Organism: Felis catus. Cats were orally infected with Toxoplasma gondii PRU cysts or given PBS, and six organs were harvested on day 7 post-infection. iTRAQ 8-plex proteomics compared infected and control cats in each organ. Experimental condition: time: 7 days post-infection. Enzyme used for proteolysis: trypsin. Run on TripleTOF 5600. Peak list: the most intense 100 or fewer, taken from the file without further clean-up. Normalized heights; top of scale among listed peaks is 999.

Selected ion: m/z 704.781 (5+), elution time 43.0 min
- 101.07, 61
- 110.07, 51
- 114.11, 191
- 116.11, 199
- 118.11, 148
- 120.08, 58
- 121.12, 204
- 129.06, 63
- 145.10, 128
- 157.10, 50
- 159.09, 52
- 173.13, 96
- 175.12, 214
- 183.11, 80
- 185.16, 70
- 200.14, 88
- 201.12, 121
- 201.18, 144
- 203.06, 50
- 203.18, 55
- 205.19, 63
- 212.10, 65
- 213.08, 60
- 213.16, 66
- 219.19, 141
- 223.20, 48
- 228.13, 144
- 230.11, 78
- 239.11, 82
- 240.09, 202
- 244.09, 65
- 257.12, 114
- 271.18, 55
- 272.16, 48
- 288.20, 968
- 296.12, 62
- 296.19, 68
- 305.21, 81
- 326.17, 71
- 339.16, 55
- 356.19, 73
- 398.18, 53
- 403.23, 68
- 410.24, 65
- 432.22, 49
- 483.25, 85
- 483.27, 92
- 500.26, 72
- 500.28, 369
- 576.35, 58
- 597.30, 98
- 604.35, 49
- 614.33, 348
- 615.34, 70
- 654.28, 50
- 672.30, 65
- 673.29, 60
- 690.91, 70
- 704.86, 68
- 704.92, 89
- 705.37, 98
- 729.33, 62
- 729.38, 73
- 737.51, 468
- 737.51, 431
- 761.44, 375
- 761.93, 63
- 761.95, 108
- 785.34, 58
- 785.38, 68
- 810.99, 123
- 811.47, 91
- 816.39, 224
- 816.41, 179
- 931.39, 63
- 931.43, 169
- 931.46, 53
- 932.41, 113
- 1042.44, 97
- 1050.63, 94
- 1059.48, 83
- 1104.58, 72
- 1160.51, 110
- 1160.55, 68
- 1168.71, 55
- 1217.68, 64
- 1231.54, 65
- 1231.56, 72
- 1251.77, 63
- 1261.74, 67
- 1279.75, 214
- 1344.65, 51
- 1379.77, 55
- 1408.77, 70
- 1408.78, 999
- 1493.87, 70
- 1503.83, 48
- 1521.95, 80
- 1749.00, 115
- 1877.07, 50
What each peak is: Imm-Q (101.07), reporter ion (114.11), reporter ion (116.11), reporter ion (118.11), reporter ion (121.12), y1 (175.12), int. LS (201.12), int. DS (203.06), int. NP (212.10), int. LV (213.16), int. VQ (228.13), int. QD (244.09), y2-NH3 (271.18), int. SLA (272.16), y2 (288.20), whole tag (305.21), int. PDL (326.17), y3 (403.23), y4-NH3 (483.25), y4 (500.28), b5^2 (576.35), y5-NH3 (597.30), y5 (614.33), b1 (737.51), b8^2 (761.44), b9^2 (810.99), y7 (816.39), y8 (931.43), y9-NH3 (1042.44), b4 (1050.63), y9 (1059.48), y10 (1160.51), y11 (1231.56), b6-H2O (1261.74), b6 (1279.75), y12 (1344.65), b7 (1408.78), b10 (1749.00), b11 (1877.07)
Candidates, best first:
  [iTRAQ8plex]-K[iTRAQ8plex]PSETQELVQQVLSLATQDSDNPDLR (99%)
Modifications: an iTRAQ 8-plex tag on the N-terminus and an iTRAQ 8-plex tag on K1
Monoisotopic mass: 3518.8678 Da
Share of listed intensity explained: 58%
Protein: AP complex subunit beta (AP2B1, A0ABI7YT77)
Residues: 495-520
Species: Felis catus
Neutral mass: 3518.869 Da
Order not shown by the fragments: P2-E4, V12-S14, S20-D21